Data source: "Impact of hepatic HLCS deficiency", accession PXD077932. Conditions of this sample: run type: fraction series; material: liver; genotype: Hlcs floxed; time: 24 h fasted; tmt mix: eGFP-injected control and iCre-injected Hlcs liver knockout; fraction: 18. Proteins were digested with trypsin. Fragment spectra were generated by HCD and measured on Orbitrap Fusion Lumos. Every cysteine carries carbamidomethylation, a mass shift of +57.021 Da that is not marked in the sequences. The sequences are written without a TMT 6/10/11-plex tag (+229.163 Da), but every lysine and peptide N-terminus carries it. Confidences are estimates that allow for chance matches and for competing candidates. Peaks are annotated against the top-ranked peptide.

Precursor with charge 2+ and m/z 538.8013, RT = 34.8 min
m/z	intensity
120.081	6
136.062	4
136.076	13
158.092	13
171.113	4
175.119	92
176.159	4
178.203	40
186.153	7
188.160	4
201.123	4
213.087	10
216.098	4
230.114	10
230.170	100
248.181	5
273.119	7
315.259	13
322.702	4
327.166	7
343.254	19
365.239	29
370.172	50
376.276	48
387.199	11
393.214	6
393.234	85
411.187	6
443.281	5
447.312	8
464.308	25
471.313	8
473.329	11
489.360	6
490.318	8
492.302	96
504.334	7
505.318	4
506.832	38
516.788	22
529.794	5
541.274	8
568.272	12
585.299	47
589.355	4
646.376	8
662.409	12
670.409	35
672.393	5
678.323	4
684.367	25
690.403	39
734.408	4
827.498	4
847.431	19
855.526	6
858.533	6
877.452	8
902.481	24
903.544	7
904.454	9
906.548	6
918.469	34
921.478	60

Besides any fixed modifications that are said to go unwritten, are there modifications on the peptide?
No reportable modification.

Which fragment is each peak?
175.12 y1 +R | 387.20 y3 +PD | 585.30 y5 +PT | 684.37 y6 +V | 393.23 b1 +Y | 492.30 b2 +V | 589.36 b3 +P | 690.40 b4 +T | 902.48 b6 +PD | 158.09 y1-NH3 | 273.12 y2-NH3 | 370.17 y3-NH3 | 568.27 y5-NH3 | 672.39 b4-H2O | 365.24 a1 | 464.31 a2 | 662.41 a4 | 529.79 precursor-H2O^2 | 213.09 internal PD | 411.19 internal PTPD | 136.08 Imm-Y | 230.17 cleaved tag

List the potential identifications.
1. YVPTPDR (very high, 98%)

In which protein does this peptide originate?
Cell surface hyaluronidase (Cemip2, Q5FWI3), residues 888 to 894.

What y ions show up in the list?
y1, y3, y5 and y6.